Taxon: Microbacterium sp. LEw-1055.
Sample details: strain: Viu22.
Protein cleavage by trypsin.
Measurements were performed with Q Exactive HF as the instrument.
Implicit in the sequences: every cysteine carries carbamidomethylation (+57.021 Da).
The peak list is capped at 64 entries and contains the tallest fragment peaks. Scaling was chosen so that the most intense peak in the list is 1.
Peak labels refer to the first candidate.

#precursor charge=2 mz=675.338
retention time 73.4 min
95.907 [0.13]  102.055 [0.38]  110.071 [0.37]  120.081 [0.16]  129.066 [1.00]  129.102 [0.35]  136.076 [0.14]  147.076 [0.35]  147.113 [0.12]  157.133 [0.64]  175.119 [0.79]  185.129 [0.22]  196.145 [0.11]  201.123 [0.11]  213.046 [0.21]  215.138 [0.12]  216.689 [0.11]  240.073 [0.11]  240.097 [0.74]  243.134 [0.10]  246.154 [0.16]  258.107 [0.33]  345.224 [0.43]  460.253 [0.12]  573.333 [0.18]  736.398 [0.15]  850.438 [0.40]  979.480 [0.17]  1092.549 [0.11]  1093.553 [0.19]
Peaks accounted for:
y1	175.119
y2	246.154
y3	345.224
y4	460.253
y5	573.333
y6	736.398
y7	850.438
y8	979.480
y9	1092.549
b2	258.107
b2-H2O	240.097
a1	102.055
int LE-CO	215.138
int LE	243.134
imm Y	136.076
Ranking:
1) EQLENYLDVAR (0.99)
Elemental formula: C58H92N16O21 | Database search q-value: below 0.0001 | Order taken from the database: E1-Q2